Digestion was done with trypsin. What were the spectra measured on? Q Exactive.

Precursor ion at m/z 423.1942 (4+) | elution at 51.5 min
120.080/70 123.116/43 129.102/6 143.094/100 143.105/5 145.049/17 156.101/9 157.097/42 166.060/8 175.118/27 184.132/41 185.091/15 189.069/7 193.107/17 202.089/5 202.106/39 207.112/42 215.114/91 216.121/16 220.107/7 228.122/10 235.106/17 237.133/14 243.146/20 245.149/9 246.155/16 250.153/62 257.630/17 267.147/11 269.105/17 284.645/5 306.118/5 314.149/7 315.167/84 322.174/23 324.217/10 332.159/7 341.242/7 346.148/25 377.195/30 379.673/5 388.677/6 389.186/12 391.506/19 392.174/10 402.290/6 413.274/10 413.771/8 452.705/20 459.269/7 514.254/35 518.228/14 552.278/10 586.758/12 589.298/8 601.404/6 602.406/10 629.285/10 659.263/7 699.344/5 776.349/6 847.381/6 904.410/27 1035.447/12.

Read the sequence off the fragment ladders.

Charge 4+ and m/z 423.1942 put the neutral mass of the precursor at 1688.748 Da.

y series read C-terminus first; origin at water plus a proton (19.018):
y1 175.118: +156.100 = R
y2 246.155: +71.037 = A
y3 377.195: +131.040 = M
y4 514.254: +137.059 = H
y5 629.285: +115.031 = D
y6 776.349: +147.064 = F
y7 847.381: +71.032 = A
y8 904.410: +57.029 = G
y9 1035.447: +131.037 = M
The whole peptide (MH+) lies 654.31 above the last y ion, matching unidentified residues

These steps get as far as [gap 654.31]MGAFDHMAR, leaving the gaps open.

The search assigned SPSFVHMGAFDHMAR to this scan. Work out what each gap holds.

SPSFVH accounts for the 654.31 gap (calc. 654.313).
Peptide mass: 1688.755 Da (calculated).

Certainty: near certain, 99%
Assigned peaks:
120.080 → immonium F
157.097 → a2
175.118 → y1
185.091 → b2
246.155 → y2
257.630 → y4^2
314.149 → internal PSF-H2O
332.159 → internal PSF
377.195 → y3
379.673 → y6-H2O^2
388.677 → y6^2
391.506 → y10^3
452.705 → y8^2
514.254 → y4
518.228 → y9^2
586.758 → y10^2
629.285 → y5
776.349 → y6
847.381 → y7
904.410 → y8
1035.447 → y9